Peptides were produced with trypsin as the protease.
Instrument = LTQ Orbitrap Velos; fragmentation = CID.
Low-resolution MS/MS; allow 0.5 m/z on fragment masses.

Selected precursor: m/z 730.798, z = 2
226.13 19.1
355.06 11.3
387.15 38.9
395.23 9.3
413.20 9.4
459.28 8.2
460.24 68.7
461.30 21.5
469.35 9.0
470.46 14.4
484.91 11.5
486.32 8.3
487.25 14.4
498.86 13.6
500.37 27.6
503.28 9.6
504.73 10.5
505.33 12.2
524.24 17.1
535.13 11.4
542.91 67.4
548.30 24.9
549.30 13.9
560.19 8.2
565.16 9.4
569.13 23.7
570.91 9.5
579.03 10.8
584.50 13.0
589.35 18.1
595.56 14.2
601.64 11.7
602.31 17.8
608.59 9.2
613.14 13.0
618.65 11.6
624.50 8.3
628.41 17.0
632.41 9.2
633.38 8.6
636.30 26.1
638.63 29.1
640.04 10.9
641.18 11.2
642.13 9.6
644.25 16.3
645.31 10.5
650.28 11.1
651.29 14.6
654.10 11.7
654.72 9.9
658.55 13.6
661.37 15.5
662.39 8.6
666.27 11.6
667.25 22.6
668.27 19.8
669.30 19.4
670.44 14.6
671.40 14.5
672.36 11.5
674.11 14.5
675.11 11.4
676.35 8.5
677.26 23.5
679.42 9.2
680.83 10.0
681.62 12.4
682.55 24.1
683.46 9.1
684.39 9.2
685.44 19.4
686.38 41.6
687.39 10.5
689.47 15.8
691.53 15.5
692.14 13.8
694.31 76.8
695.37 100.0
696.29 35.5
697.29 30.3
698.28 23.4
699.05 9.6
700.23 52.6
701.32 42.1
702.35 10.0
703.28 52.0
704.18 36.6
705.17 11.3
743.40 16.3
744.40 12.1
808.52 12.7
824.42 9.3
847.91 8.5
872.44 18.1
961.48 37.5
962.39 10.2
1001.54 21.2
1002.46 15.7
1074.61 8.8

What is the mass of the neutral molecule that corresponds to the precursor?
(m/z − 1.00728) × 2 = 1459.581 Da.

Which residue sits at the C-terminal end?
K (lysine).

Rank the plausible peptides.
(pyro)-QFQLY(ph)EEPDTK
Confidence in the match: firm
Competing matches: none

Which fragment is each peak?
460.24 -> y4; 589.35 -> y5; 961.48 -> y7; 1074.61 -> y8; 387.15 -> b3; 500.37 -> b4; 743.40 -> b5; 872.44 -> b6; 1001.54 -> b7; 461.30 -> y4 iso1; 962.39 -> y7 iso1; 1002.46 -> b7 iso1